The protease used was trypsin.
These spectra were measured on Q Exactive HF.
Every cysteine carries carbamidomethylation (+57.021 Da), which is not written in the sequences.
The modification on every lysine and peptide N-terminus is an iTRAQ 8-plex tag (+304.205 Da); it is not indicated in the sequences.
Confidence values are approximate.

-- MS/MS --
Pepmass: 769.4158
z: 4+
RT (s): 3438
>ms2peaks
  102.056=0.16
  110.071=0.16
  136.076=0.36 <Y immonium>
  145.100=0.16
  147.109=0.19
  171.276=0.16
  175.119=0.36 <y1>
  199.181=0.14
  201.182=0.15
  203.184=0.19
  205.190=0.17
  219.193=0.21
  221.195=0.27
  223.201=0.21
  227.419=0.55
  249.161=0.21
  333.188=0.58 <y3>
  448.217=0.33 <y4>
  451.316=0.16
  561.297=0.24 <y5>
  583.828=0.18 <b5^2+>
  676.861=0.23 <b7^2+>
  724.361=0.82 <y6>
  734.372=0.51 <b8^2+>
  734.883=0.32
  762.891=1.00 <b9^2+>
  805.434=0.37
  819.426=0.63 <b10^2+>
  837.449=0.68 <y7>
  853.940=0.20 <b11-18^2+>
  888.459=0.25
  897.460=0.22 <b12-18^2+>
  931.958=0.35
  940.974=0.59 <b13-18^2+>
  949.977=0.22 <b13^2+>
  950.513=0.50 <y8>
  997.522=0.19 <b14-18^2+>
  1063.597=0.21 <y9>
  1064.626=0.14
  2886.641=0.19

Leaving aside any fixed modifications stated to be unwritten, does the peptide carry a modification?
No modification to report.

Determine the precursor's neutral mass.
Applying (m/z − 1.00728) × 4 yields 3073.634 Da.

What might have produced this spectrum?
ADKDQADDGLSSSLLILYLDSAR
Probability: 99%

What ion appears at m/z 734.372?
m/z 734.372 is due to b8^2+, that is, the first 8 residues (ADKDQADD), charge 2+.